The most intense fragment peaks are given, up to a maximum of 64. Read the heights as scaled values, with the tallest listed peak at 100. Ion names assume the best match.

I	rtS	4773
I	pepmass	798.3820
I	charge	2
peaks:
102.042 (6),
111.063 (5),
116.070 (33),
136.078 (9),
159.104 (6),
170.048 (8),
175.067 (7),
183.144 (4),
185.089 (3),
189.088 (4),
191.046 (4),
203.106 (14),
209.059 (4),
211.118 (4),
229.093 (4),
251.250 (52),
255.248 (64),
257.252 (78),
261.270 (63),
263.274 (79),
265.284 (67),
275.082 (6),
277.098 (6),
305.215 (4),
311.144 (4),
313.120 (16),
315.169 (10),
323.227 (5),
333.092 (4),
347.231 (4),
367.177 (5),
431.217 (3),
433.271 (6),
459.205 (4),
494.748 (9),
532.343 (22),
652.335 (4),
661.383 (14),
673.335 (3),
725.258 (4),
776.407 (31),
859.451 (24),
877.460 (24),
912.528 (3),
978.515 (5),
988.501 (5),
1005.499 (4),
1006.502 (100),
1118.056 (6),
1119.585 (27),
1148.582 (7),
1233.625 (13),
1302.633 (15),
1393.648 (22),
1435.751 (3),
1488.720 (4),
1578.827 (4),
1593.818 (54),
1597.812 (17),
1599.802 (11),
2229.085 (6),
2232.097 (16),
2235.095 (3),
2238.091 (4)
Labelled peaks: 1006.50 b6, 116.07 y1, 776.41 b4, 1119.59 b7, 859.45 b5-H2O, 877.46 b5, 532.34 b2, 1393.65 b9, 203.11 y2, 661.38 b3, 1233.63 b8, 433.27 b1, 988.50 b6-H2O, 459.21 int(DTEI), 305.22 tag ion, 185.09 y2-H2O
Putative IDs:
* [TMTpro]-QVEDTEINC[Carbamidomethyl]SP [very high]
Theoretical neutral mass: 1594.7469 Da | Matched intensity: 33% | Residues the ladder does not order: none

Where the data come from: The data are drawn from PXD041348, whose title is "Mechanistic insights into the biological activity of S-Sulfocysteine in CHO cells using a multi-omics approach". The sample material stems from Cricetulus griseus. The sample: run type: fraction series; strain: CHO-K1 GS; material: cells; extract: tryptic peptides, high pH reversed-phase fraction; fraction: fraction 1. Cleaved with trypsin. Tandem mass spectra were obtained on timsTOF Pro.